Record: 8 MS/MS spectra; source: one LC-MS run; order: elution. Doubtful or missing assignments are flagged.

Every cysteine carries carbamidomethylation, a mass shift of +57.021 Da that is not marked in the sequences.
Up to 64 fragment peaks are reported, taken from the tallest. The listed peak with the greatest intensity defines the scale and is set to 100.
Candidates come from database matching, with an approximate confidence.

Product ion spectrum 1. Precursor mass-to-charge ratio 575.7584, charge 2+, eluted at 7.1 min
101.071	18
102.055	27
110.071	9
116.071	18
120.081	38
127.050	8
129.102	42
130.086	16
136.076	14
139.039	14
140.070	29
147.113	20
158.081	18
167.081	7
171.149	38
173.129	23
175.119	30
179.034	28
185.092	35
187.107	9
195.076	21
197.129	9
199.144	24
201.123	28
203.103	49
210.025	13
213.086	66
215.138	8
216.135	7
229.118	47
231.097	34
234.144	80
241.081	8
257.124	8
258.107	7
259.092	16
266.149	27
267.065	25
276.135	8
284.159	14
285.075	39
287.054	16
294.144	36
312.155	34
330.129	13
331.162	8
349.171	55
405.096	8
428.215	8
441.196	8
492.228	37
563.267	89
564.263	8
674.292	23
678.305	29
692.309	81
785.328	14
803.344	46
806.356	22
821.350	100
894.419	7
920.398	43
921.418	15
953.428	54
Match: ETVEEAE[Methyl]DSK
How sure: 0.90
Elemental formula: C46H75N11O23 | Calculated mass: 1149.5037 Da | Mass error: -1.3 ppm | Matched intensity: 55% | Organism: Dictyostelium discoideum | Observed mass: 1149.502 Da | Order not fixed by the main ion series: E1-T2
Peak assignments:
| m/z | ion |
|---|---|
| 102.055 | a1 |
| 129.102 | y1-H2O |
| 130.086 | y1-NH3 |
| 147.113 | y1 |
| 173.129 | internal TV-CO |
| 201.123 | internal TV |
| 203.103 | a2 |
| 213.086 | b2-H2O |
| 216.135 | y2-H2O |
| 229.118 | internal VE |
| 231.097 | b2 |
| 234.144 | y2 |
| 241.081 | internal EE-H2O |
| 259.092 | internal EE |
| 312.155 | b3-H2O |
| 330.129 | internal EEA |
| 331.162 | y3-H2O |
| 349.171 | y3 |
| 441.196 | b4-H2O |
| 492.228 | y4 |
| 563.267 | y5 |
| 674.292 | y6-H2O |
| 692.309 | y6 |
| 803.344 | y7-H2O |
| 821.350 | y7 |

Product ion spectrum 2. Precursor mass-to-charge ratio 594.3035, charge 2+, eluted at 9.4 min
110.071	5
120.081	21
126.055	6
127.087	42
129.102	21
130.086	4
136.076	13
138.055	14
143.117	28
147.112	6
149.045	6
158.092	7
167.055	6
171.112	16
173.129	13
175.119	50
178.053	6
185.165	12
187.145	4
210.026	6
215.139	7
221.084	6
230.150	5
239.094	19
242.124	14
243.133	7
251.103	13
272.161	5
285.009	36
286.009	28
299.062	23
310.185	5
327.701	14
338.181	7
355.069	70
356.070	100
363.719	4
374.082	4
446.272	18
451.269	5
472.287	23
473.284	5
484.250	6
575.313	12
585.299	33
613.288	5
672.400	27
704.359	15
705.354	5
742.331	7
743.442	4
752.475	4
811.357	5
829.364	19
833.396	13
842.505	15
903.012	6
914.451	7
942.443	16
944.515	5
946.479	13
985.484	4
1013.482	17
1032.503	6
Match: [Formyl]-GRLEEESIAR
How sure: 0.70
Other candidates: anything else, 0.30
Observed mass: 1186.592 Da
Peak assignments:
| m/z | ion |
|---|---|
| 158.092 | y1-NH3 |
| 175.119 | y1 |
| 242.124 | b2 |
| 272.161 | internal SIA |
| 338.181 | b3-NH3 |
| 446.272 | y4 |
| 484.250 | b4 |
| 575.313 | y5 |
| 585.299 | precursor-H2O²⁺ |
| 613.288 | b5 |
| 704.359 | y6 |
| 742.331 | b6 |
| 811.357 | b7-H2O |
| 829.364 | b7 |
| 833.396 | y7 |
| 914.451 | a8 |
| 942.443 | b8 |
| 946.479 | y8 |
| 985.484 | a9 |
| 1013.482 | b9 |

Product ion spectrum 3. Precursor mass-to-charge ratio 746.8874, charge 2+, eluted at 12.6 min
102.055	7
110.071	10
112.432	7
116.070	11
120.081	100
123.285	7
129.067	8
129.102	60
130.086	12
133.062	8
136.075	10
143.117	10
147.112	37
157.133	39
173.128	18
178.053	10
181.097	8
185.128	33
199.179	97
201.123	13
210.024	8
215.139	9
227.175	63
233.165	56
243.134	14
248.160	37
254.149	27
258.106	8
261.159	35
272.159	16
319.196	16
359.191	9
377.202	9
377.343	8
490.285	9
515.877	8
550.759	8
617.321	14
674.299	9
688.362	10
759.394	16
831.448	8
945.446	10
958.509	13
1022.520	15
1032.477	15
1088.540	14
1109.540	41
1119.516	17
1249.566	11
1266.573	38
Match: LIFSSDAAAQS[Formyl]VQK
How sure: 0.85
Other candidates: anything else, 0.15
Elemental formula: C65H105N17O23 | Calculated mass: 1491.7569 Da | Mass error: +2.2 ppm | Matched intensity: 56% | Organism: Dictyostelium discoideum | Observed mass: 1491.760 Da | Order not fixed by the main ion series: F3-S4, D6-A7, Q10-S11, V12-Q13
Peak assignments:
| m/z | ion |
|---|---|
| 120.081 | imm(F) |
| 129.102 | y1-H2O |
| 130.086 | y1-NH3 |
| 147.112 | y1 |
| 199.179 | a2 |
| 227.175 | b2 |
| 233.165 | internal IF-CO |
| 258.106 | internal DAA |
| 261.159 | internal IF |
| 617.321 | y5 |
| 688.362 | y6 |
| 759.394 | y7 |
| 945.446 | y9 |
| 1032.477 | y10 |
| 1119.516 | b11 |
| 1249.566 | y12-NH3 |
| 1266.573 | y12 |

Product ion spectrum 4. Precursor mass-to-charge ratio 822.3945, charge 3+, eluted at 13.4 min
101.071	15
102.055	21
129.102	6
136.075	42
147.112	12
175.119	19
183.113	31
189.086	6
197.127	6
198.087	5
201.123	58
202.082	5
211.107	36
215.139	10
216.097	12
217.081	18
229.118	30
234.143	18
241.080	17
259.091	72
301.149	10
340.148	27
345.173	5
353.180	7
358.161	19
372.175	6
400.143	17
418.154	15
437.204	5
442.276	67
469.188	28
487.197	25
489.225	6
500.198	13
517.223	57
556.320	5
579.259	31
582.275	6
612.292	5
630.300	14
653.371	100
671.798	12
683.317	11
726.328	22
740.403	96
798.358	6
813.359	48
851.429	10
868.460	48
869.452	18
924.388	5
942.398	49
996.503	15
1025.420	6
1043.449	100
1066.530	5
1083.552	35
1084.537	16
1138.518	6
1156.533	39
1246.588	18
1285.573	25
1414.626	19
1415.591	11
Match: DTSNVLGQSTGSAYSQQSPNPGLR at M+1
How sure: 0.98
Elemental formula: C101H162N32O40 | Calculated mass: 2463.1626 Da | Matched intensity: 47% | Organism: Dictyostelium discoideum | Observed mass: 2464.162 Da (M+1 peak) | Order not fixed by the main ion series: D1-T2, S3-N4, G7-Y14, S15-Q16, P21-L23
Peak assignments:
| m/z | ion |
|---|---|
| 101.071 | imm(Q) |
| 136.075 | imm(Y) |
| 175.119 | y1 |
| 189.086 | a2 |
| 198.087 | internal QS-H2O |
| 202.082 | internal SN |
| 216.097 | internal QS |
| 217.081 | b2 |
| 301.149 | internal SNV |
| 400.143 | b4-H2O |
| 418.154 | b4 |
| 442.276 | y4 |
| 500.198 | b5-NH3 |
| 517.223 | b5 |
| 556.320 | y5 |
| 612.292 | b6-H2O |
| 630.300 | b6 |
| 653.371 | y6 |
| 740.403 | y7 |
| 798.358 | b8-NH3 |
| 851.429 | y8-NH3 |
| 868.460 | y8 |
| 1043.449 | b11-NH3 |
| 1066.530 | y10-NH3 |
| 1083.552 | y10 |

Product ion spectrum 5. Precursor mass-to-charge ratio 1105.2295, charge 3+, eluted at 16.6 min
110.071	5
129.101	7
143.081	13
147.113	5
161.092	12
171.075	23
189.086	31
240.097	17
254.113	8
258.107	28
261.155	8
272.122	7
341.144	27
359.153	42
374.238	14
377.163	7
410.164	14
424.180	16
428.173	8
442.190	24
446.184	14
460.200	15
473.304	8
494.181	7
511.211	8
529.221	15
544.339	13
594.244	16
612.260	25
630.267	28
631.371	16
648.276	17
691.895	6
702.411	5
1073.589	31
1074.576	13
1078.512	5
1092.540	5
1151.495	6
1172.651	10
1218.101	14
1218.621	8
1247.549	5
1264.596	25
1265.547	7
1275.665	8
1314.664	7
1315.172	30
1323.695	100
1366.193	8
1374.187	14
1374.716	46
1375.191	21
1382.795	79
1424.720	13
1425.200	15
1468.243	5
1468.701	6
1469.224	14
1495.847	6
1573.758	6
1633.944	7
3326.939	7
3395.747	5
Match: STSTSTTPNTQEQSTQHLPLVGSNLASAVLNK at M+2
How sure: 0.90
Elemental formula: C138H231N41O53 | Calculated mass: 3310.6641 Da | Matched intensity: 54% | Organism: Dictyostelium discoideum | Observed mass: 3312.667 Da (M+2 peak) | Order not fixed by the main ion series: S1-T2, S3-T4, P8-H17, P19-L20, G22-L25
Peak assignments:
| m/z | ion |
|---|---|
| 110.071 | imm(H) |
| 129.101 | y1-H2O |
| 147.113 | y1 |
| 161.092 | a2 |
| 171.075 | b2-H2O |
| 189.086 | b2 |
| 258.107 | b3-H2O |
| 261.155 | y2 |
| 359.153 | b4-H2O |
| 374.238 | y3 |
| 377.163 | b4 |
| 446.184 | b5-H2O |
| 473.304 | y4 |
| 544.339 | y5 |
| 631.371 | y6 |
| 648.276 | b7-H2O |
| 691.895 | y14²⁺ |
| 702.411 | y7 |
| 1073.589 | y11 |
| 1172.651 | y12 |
| 1314.664 | y25-H2O²⁺ |
| 1315.172 | y25-NH3²⁺ |
| 1323.695 | y25²⁺ |
| 1374.187 | y26²⁺ |
| 1382.795 | y14 |
| 1424.720 | y27²⁺ |
| 1468.243 | y28²⁺ |
| 1495.847 | y15 |

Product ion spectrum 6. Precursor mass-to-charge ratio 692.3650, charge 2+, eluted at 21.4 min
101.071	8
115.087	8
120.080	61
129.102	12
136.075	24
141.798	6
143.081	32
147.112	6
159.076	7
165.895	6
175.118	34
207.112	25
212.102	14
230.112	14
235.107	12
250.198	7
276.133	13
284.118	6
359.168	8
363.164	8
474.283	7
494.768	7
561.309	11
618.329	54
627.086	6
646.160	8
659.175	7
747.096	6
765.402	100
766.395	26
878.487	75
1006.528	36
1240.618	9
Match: AASFQLFGSLWR at M+1
How sure: 0.99
Elemental formula: C66H95N17O16 | Calculated mass: 1381.7143 Da | Matched intensity: 80% | Organism: Dictyostelium discoideum | Observed mass: 1382.715 Da (M+1 peak) | Order not fixed by the main ion series: L10-W11
Peak assignments:
| m/z | ion |
|---|---|
| 101.071 | imm(Q) |
| 115.087 | a2 |
| 120.080 | imm(F) |
| 143.081 | b2 |
| 159.076 | internal AS |
| 175.118 | y1 |
| 207.112 | internal SF-CO |
| 212.102 | b3-H2O |
| 230.112 | b3 |
| 235.107 | internal SF |
| 276.133 | internal FQ |
| 359.168 | b4-H2O |
| 363.164 | internal SFQ |
| 474.283 | y3 |
| 494.768 | y8-H2O²⁺ |
| 561.309 | y4 |
| 618.329 | b6 |
| 765.402 | b7 |
| 878.487 | y7 |
| 1006.528 | y8 |

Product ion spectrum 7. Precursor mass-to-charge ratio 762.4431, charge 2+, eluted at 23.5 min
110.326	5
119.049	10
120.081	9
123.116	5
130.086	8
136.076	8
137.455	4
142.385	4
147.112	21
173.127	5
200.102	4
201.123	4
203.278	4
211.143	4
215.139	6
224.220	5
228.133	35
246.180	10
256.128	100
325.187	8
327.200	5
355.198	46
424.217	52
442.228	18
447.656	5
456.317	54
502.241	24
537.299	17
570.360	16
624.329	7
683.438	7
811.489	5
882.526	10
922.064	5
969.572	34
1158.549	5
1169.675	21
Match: [Formyl]-NIVSLSAQLNPLVK
How sure: 0.90
Elemental formula: C68H118N18O21 | Calculated mass: 1522.8719 Da | Mass error: -0.2 ppm | Matched intensity: 83% | Organism: Dictyostelium discoideum | Observed mass: 1522.872 Da | Order not fixed by the main ion series: N1-I2, P11-L12
Peak assignments:
| m/z | ion |
|---|---|
| 130.086 | y1-NH3 |
| 147.112 | y1 |
| 173.127 | internal SL-CO |
| 200.102 | internal AQ |
| 201.123 | internal SL |
| 211.143 | internal PL |
| 228.133 | a2 |
| 246.180 | y2 |
| 256.128 | b2 |
| 325.187 | internal LNP |
| 327.200 | a3 |
| 355.198 | b3 |
| 424.217 | b4-H2O |
| 442.228 | b4 |
| 456.317 | y4 |
| 537.299 | b5-H2O |
| 570.360 | y5 |
| 624.329 | b6-H2O |
| 683.438 | y6 |
| 811.489 | y7 |
| 882.526 | y8 |
| 969.572 | y9 |
| 1169.675 | y11 |

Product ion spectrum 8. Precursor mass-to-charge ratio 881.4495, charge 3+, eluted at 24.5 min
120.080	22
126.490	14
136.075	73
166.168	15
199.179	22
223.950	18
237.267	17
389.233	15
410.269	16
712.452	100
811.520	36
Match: LIDSEYSIGEYEASCLVPILLEK at M+1
How sure: 0.60
Other candidates: anything else, 0.40
Observed mass: 2641.327 Da (M+1 peak)
Peak assignments:
| m/z | ion |
|---|---|
| 136.075 | imm(Y) |
| 199.179 | a2 |
| 389.233 | y3 |
| 712.452 | y6 |
| 811.520 | y7 |

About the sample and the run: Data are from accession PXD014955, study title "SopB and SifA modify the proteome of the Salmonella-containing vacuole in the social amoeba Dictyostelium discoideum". The study covers Dictyostelium discoideum and Salmonella enterica subsp. enterica serovar Typhimurium str. 14028S. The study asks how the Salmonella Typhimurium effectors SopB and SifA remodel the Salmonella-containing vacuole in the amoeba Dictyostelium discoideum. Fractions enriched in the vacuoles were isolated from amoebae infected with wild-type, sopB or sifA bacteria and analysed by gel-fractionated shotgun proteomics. Protease used: trypsin. Fragmentation by HCD; spectra measured on Q Exactive.